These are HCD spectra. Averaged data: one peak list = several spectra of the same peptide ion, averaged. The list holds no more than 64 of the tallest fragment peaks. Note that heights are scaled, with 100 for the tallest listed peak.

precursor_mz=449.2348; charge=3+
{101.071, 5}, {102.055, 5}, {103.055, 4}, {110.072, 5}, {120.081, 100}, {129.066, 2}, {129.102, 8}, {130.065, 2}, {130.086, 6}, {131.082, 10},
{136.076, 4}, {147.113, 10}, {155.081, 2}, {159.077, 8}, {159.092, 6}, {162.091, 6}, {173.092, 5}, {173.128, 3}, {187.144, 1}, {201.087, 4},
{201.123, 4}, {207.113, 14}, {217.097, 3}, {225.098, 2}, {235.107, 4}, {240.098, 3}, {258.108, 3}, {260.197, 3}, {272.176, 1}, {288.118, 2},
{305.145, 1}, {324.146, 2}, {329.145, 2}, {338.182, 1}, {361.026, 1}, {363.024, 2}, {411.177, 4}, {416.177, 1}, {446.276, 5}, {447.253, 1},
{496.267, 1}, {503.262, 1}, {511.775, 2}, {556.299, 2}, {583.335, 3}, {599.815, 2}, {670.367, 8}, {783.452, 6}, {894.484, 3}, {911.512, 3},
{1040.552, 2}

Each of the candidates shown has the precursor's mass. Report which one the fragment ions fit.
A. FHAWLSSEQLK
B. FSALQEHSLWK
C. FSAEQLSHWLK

C, namely FSAEQLSHWLK. Compare the matched b and y ions: 3 for A, 7 for B and 11 for C.

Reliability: very strong, 99%
Ion assignments:
Imm-Q: 101.07
Imm-E: 102.06
Imm-H: 110.07
Imm-F: 120.08
y1-H2O: 129.10
y1-NH3: 130.09
internal-SA-CO: 131.08
y1: 147.11
internal-SA: 159.08
Imm-W: 159.09
internal-AE-CO: 173.09
internal-LS-CO: 173.13
internal-AE: 201.09
internal-LS: 201.12
a2: 207.11
b2-H2O: 217.10
internal-SH: 225.10
b2: 235.11
internal-EQ-H2O: 240.10
internal-EQ: 258.11
y2: 260.20
internal-SAE: 288.12
internal-HW: 324.15
internal-AEQ: 329.15
internal-LSH: 338.18
internal-SHW: 411.18
internal-SAEQ: 416.18
y3: 446.28
y7-H2O^2: 447.25
y8-H2O^2: 511.78
y9^2: 556.30
y4: 583.34
y10^2: 599.82
y5: 670.37
y6: 783.45
y7-NH3: 894.48
y7: 911.51
y8: 1040.55